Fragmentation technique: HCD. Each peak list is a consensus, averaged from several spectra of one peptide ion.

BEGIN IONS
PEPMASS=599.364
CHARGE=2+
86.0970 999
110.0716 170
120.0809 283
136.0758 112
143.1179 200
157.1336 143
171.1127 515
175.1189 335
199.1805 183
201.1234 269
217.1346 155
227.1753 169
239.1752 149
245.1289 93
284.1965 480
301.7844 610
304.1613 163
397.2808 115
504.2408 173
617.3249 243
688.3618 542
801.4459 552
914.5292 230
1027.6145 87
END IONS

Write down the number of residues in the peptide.
11 residues long.

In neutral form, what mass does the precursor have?
It comes to 1196.713 Da, via (m/z − 1.00728) × 2.

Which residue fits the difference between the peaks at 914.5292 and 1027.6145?
The separation is 113.0853, consistent with leucine or isoleucine (L/I) at residue mass 113.0841.

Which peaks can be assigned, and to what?
immonium L/I: 86.0970
a2: 143.1179
b2: 171.1127
y1: 175.1189
internal LL-CO: 199.1805
internal LL: 227.1753
b3: 284.1965
y2: 304.1613
b4: 397.2808
y4: 504.2408
y5: 617.3249
y6: 688.3618
y7: 801.4459
y8: 914.5292
y9: 1027.6145

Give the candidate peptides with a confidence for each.
#1 VALLLALAEER [99%]

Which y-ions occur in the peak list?
y1, y2, y4, y5, y6, y7, y8 and y9.

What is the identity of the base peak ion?
At m/z 86.0970 the ion is immonium L/I, which denotes the immonium ion of leucine or isoleucine.